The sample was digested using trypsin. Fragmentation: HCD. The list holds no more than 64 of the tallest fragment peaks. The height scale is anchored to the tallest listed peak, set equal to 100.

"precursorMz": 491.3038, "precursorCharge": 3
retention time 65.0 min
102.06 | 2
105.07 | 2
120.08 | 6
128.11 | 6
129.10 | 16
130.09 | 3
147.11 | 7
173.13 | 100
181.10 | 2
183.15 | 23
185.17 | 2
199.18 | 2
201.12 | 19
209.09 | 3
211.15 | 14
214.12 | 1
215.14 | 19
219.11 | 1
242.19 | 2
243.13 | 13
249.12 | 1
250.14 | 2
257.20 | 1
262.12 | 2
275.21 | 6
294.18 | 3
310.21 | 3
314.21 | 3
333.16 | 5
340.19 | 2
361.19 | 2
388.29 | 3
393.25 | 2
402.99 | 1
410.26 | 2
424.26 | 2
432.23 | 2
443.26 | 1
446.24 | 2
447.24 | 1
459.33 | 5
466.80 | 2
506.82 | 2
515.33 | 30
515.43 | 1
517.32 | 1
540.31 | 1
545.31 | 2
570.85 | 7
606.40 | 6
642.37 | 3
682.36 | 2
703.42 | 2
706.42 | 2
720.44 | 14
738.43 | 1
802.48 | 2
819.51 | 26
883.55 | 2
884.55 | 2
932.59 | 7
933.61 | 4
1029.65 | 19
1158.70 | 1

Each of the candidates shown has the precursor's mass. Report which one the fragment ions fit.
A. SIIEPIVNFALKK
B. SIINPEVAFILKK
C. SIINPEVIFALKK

A, namely SIIEPIVNFALKK. Counting the matched b and y ions gives 16 for A, 6 for B and 8 for C.

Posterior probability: 99%
Ions assigned:
147.11: y1
275.21: y2
388.29: y3
459.33: y4
606.40: y5
720.44: y6
819.51: y7
410.26: y7^2+
932.59: y8
466.80: y8^2+
1029.65: y9
515.33: y9^2+
1158.70: y10
201.12: b2
314.21: b3
540.31: b5
129.10: y1-H2O
130.09: y1-NH3
257.20: y2-H2O
703.42: y6-NH3
802.48: y7-NH3
506.82: y9-NH3^2+
570.85: y10-H2O^2+
173.13: a2
183.15: int PI-CO
211.15: int PI
214.12: int VN
215.14: int IE-CO
219.11: int FA
242.19: int LK
243.13: int IE
262.12: int NF
310.21: int PIV
333.16: int NFA
340.19: int IEP
361.19: int VNF
424.26: int PIVN
432.23: int VNFA
446.24: int NFAL
642.37: int PIVNFA
102.06: imm. E
120.08: imm. F